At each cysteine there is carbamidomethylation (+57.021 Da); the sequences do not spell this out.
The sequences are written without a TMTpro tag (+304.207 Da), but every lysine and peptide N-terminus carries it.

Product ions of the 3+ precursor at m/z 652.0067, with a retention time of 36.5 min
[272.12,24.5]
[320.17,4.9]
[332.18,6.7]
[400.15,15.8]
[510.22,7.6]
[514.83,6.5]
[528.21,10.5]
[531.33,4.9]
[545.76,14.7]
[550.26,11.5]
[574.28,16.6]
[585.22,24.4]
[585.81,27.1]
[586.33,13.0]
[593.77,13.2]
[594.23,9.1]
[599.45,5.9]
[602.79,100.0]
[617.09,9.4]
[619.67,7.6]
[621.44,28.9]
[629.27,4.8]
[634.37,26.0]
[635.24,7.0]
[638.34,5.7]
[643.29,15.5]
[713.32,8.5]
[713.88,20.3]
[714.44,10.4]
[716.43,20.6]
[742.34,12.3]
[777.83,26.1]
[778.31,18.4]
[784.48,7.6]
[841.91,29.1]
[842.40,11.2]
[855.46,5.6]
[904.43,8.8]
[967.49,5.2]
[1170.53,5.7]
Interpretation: PGEQPSGAAAAQGGAQPR - 0.90
Formula: C75[13C]7H133N25[15N]2O28
Calculated monoisotopic mass: 1952.9989 Da
Share of listed intensity explained: 49%
Bond coverage: 10 of 17
From protein: Putative membrane protein (KY5_2077c, A0A291Q6H9)
Protein positions: 92-109
Peaks accounted for: 272.12 y2; 400.15 y3; 528.21 y5; 585.22 y6; 713.32 y7; 784.48 y8; 855.46 y9; 619.67 y14++; 716.43 b4; 514.83 b8++; 550.26 b9++; 1170.53 b10; 585.81 b10++; 621.44 b11++; 713.88 b13++; 742.34 b14++; 777.83 b15++; 841.91 b16++; 510.22 y5-H2O

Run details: The specimen is from Streptomyces formicae. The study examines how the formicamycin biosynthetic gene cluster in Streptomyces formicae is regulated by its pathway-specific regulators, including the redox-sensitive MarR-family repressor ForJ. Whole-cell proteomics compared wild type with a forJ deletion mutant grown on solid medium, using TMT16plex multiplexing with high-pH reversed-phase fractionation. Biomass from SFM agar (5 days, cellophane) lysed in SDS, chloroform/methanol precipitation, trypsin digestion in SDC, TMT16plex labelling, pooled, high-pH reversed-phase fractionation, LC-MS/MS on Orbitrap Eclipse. Sample details: material: whole-cell biomass; medium: SFM agar; time: 5 days growth. Enzymatic digestion was performed using trypsin. Fragmentation: CID; instrument: Orbitrap Eclipse. The fragment scans are low resolution (about ±0.5 m/z).